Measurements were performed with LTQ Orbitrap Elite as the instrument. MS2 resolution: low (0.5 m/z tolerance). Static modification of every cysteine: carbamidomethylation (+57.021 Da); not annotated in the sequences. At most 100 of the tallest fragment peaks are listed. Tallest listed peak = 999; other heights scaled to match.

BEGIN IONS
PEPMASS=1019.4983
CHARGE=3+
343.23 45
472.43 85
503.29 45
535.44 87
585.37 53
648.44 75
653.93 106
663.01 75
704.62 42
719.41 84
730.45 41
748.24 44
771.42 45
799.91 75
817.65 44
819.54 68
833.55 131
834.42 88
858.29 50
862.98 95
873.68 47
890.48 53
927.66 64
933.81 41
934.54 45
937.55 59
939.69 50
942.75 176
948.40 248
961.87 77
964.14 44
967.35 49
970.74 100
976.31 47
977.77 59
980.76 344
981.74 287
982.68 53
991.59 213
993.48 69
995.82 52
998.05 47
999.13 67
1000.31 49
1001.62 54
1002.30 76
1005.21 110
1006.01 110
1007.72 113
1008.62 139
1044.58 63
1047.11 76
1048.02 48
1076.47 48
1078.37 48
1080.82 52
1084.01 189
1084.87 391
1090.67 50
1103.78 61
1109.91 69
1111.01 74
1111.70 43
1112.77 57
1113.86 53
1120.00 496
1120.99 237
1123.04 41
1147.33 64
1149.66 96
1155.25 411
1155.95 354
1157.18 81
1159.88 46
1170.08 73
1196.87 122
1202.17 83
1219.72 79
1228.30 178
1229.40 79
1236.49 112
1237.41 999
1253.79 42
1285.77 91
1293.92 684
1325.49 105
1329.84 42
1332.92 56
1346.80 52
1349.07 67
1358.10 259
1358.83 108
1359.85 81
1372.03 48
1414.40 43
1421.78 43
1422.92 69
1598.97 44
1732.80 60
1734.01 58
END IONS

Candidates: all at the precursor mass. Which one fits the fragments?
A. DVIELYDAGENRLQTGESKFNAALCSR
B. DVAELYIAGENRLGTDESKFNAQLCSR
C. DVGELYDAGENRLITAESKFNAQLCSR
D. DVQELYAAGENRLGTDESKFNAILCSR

(D)
Count the b and y ions that match: 5 for A, 7 for B, 6 for C and 24 for D.

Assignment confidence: 0.99
Matched peaks:
- 535.44: y4
- 648.44: y5
- 719.41: y6
- 833.55: y7
- 980.76: y8
- 1084.01: y19(2+)
- 1120.00: y20(2+)
- 1155.25: y21(2+)
- 1236.49: y22(2+)
- 1358.10: y24(2+)
- 948.40: y25(3+)
- 343.23: b3
- 472.43: b4
- 585.37: b5
- 748.24: b6
- 819.54: b7
- 890.48: b8
- 1076.47: b10
- 1346.80: b12
- 1732.80: b16
- 1112.77: b20(2+)
- 1090.67: y9-H2O
- 834.42: y7 13C